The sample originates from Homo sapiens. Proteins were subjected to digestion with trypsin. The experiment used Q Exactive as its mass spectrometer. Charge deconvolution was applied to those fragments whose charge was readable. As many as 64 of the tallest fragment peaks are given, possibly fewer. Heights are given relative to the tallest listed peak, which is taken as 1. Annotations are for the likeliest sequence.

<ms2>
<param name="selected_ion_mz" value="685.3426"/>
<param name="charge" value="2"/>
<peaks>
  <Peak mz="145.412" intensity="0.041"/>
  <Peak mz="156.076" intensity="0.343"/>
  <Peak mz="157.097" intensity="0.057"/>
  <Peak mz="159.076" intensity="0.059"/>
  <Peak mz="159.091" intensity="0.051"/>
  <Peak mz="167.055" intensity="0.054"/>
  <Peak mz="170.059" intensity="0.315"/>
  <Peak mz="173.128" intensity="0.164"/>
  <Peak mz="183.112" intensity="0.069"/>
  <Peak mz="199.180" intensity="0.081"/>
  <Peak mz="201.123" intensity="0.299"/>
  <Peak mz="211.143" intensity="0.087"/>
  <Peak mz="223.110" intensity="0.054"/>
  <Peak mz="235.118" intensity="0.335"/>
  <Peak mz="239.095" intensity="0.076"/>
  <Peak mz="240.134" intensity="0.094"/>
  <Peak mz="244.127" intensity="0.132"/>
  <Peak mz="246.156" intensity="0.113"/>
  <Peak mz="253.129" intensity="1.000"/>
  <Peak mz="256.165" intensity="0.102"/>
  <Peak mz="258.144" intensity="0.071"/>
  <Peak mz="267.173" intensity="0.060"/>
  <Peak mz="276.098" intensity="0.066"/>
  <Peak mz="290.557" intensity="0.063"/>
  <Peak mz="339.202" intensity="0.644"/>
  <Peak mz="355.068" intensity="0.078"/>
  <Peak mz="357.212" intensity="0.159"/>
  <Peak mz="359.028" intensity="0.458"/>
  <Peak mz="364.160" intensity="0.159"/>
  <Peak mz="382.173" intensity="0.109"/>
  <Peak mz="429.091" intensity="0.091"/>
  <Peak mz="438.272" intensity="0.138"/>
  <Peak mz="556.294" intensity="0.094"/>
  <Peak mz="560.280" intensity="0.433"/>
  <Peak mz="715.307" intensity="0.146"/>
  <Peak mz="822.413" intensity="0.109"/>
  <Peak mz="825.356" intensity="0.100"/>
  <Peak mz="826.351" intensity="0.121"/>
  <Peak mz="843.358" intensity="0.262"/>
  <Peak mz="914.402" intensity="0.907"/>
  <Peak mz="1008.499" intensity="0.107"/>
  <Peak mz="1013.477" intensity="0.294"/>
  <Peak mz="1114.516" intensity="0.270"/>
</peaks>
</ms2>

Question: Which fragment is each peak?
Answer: {"253.129": "y2", "914.402": "y8", "339.202": "b4-18", "156.076": "y1", "235.118": "y2-18", "201.123": "int. VT", "1013.477": "y9", "1114.516": "y10", "843.358": "y7", "173.128": "int. VT-28", "357.212": "b4", "364.160": "y3-18", "715.307": "y6", "438.272": "b5-18", "382.173": "y3", "256.165": "b3", "825.356": "y7-18", "240.134": "int. GVT-18", "258.144": "int. GVT", "183.112": "int. VT-18", "157.097": "b2"}

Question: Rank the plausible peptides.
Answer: VGVTVAQTTMEPH (prob. 0.99)

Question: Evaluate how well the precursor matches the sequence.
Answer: Computed m/z 685.3427, giving -0.1 ppm error.

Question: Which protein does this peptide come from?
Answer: Glutamine--tRNA ligase (QARS1, P47897), residues 539 to 551.

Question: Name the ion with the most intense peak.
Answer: The ion y2 accounts for m/z 253.129: the last 2 residues (PH), charge 1+.

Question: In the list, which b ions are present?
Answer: b2, b3 and b4.